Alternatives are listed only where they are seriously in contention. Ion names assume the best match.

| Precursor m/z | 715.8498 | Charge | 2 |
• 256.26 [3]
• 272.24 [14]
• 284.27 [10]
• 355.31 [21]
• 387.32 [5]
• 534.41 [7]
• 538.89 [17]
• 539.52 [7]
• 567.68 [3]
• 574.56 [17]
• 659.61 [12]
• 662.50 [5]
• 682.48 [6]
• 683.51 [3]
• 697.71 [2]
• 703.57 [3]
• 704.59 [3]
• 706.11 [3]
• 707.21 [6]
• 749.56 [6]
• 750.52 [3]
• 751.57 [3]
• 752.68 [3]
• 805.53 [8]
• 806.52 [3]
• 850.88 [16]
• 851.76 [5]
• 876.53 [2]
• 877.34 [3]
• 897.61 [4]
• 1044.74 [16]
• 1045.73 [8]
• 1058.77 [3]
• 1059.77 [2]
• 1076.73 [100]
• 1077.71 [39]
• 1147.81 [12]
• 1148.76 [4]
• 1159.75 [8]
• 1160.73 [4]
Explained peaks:
272.24  y2
387.32  y3
534.41  y4
662.50  y5
749.56  y6
1076.73  y9
538.89  y9^2
1147.81  y10
574.56  y10^2
659.61  y12^2
284.27  b3
355.31  b4
682.48  b7
897.61  b9
1044.74  b10
1159.75  b11
1058.77  y9-H2O
751.57  b8-H2O
256.26  a3
707.21  precursor-H2O^2
683.51  b7+i
750.52  y6+i
1045.73  b10+i
1077.71  y9+i
1148.76  y10+i
1160.73  b11+i
Peptide call: (ac)-AGLAPETSQFDPR [99%]
Bonds covered: 8 of 12
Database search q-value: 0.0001
From protein: RNA helicase (SELMODRAFT_116103, D8R691)
Protein's organism: Selaginella moellendorffii
Measured neutral mass: 1429.685 Da

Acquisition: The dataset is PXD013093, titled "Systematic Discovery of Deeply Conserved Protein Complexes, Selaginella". Organism(s): Selaginella moellendorffii. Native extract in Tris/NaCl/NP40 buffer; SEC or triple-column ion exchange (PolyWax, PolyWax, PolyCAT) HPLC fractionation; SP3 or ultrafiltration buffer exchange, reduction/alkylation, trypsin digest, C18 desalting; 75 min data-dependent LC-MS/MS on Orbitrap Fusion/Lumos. The sample: run type: fraction series; material: green tissue; extract: native protein extract, size exclusion chromatography; fraction: SEC fraction 20. Digestion: trypsin. The peptides were measured on Orbitrap Fusion Lumos. Fragment m/z values are accurate only to about 0.5.